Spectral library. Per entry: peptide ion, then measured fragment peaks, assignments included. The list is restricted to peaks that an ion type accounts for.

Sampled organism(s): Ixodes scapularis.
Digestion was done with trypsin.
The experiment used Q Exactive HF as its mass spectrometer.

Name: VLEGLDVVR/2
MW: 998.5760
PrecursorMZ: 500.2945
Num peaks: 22
112.087 3 immonium R-NH3
158.093 7 y1-NH3
175.119 46 y1
185.165 100 a2
201.124 4 internal LD-CO
213.160 26 b2
215.104 2 internal DV
215.140 13 internal LE-CO
229.119 3 internal LD
243.136 7 internal LE
257.161 13 y2-NH3
274.187 13 y2
286.141 8 internal GLD
300.156 3 internal LEG
342.206 2 b3
373.256 50 y3
385.209 2 internal GLDV
471.257 3 y4-NH3
488.282 22 y4
658.390 86 y6
769.423 39 y7-H2O
787.431 93 y7
ID confidence: firm, 99%

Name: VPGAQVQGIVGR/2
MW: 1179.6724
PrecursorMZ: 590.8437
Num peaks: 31
101.071 12 immonium Q
127.087 7 internal PG-CO
129.066 7 internal GA
155.082 34 internal PG
158.092 7 y1-NH3
169.134 15 a2
175.119 25 y1
197.129 8 b2
200.103 7 internal AQ
226.119 23 internal PGA
228.134 7 internal QV
232.141 10 y2
254.150 6 b3
257.125 9 internal GAQ
299.172 3 internal AQV
314.183 3 y3-NH3
331.210 9 y3
354.178 31 internal PGAQ
425.251 7 a5
444.293 3 y4
453.244 10 b5
501.316 39 y5
612.351 21 y6-NH3
629.373 59 y6
728.442 66 y7
839.469 15 y8-NH3
856.498 29 y8
927.541 20 y9
967.537 10 y10-NH3
984.561 100 y10
1081.614 28 y11
ID confidence: firm, 99%

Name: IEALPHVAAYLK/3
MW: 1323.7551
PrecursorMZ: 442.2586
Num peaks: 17
102.055 11 immonium E
110.072 40 immonium H
129.102 100 y1-H2O
130.086 61 y1-NH3
136.076 53 immonium Y
147.113 47 y1
215.139 67 a2
242.150 9 internal VAA
243.134 33 b2
260.198 23 y2
306.146 24 internal AAY
334.187 23 internal PHV
476.265 31 internal PHVAA
565.334 47 y5
664.403 63 y6
801.467 83 y7
898.511 77 y8
ID confidence: firm, 99%

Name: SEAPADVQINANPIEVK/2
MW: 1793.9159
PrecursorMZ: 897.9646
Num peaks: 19
129.102 22 y1-H2O
130.086 7 y1-NH3
147.113 15 y1
189.087 19 a2
217.082 48 b2
240.133 16 internal APA
246.181 15 y2
284.125 100 internal PAD
288.118 10 b3
340.186 28 internal PIE
343.163 4 internal DVQ
357.212 19 y3-H2O
383.190 18 internal PADV
454.232 7 internal NPIE
511.250 28 internal PADVQ
585.359 59 y5
624.330 8 internal PADVQI
699.409 9 y6
884.483 23 y8
ID confidence: firm, 99%